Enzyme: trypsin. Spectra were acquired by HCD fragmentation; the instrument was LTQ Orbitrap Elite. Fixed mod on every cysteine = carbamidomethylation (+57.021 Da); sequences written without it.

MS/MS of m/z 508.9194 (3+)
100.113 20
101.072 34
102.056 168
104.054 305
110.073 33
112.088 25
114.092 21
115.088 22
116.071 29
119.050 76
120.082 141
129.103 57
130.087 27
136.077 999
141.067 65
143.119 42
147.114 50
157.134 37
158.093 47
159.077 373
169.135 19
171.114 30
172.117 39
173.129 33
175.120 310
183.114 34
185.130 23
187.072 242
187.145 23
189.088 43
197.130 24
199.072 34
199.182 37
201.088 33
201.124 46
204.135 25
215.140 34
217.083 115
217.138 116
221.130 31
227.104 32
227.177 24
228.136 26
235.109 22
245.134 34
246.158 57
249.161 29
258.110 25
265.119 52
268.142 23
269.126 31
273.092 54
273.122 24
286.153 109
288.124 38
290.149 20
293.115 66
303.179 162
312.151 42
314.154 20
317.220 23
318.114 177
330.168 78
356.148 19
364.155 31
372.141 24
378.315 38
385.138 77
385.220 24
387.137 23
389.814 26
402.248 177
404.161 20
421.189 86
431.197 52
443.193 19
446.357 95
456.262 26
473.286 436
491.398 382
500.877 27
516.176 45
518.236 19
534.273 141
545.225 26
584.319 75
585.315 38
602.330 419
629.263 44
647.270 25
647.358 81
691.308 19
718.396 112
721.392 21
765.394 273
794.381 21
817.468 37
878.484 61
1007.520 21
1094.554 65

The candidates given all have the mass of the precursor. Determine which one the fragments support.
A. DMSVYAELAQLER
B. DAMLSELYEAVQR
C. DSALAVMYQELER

It's B: DAMLSELYEAVQR.

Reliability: 99%
Peak annotations:
136.077	imm Y
473.286	y4
602.330	y5
159.077	a2
175.120	y1
104.054	imm M
765.394	y6
187.072	b2
318.114	b3
402.248	y3
102.056	imm E
303.179	y2
217.138	internal ML-CO
217.083	internal SE
286.153	y2-NH3
330.168	internal LSE
584.319	y5-H2O
293.115	internal YE
1094.554	y9
878.484	y7
431.197	b4
265.119	internal YE-CO
158.093	y1-NH3
201.124	internal LS
629.263	b6-H2O
189.088	internal SE-CO
143.119	internal AV-CO
199.072	internal SE-H2O
183.114	internal LS-H2O
245.134	internal ML
101.072	imm Q
201.088	internal EA
173.129	internal LS-CO
364.155	internal YEA
171.114	internal AV
228.136	internal VQ
456.262	y4-NH3
112.088	imm R-NH3
647.270	b6
385.220	y3-NH3
1007.520	y8
518.236	b5